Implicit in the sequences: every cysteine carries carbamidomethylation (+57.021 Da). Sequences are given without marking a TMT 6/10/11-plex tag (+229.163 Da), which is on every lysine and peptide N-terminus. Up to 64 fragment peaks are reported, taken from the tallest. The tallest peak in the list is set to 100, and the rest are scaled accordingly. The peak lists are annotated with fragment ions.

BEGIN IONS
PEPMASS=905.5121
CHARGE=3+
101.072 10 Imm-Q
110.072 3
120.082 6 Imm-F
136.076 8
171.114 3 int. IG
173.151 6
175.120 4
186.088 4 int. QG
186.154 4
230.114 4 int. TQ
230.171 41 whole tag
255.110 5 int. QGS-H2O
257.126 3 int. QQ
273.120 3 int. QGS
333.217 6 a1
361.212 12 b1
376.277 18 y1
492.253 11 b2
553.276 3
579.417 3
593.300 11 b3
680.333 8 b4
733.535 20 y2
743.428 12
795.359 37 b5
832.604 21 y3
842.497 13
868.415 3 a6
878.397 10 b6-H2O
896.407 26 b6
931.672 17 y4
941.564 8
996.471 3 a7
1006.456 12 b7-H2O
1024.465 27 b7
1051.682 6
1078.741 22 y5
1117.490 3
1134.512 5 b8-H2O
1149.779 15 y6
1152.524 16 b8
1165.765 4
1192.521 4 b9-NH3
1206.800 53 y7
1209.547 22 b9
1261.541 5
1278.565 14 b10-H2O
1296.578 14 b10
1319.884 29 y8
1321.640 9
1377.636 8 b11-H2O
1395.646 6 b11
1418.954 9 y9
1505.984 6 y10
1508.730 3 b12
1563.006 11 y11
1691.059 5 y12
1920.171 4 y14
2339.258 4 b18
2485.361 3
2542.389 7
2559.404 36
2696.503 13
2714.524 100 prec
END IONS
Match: MMTSDTQQGSVIGAFVVKK (99%)
Chemical formula: C111[13C]12H207N26[15N]3O34S2
Calculated monoisotopic mass: 2713.5115 Da
Matched intensity: 82%
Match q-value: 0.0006
From protein: ABC-type transporter, periplasmic component: HAAT family (H16_A3630, Q0K5N4)
Residues: 148-166
Taxon: Cupriavidus necator

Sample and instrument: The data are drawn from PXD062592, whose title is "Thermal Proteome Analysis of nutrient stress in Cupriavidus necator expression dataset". Sample species: Cupriavidus necator H16. The enzyme used for digestion was trypsin. These spectra were measured on Q Exactive. Charge deconvolution was applied to those fragments whose charge was readable.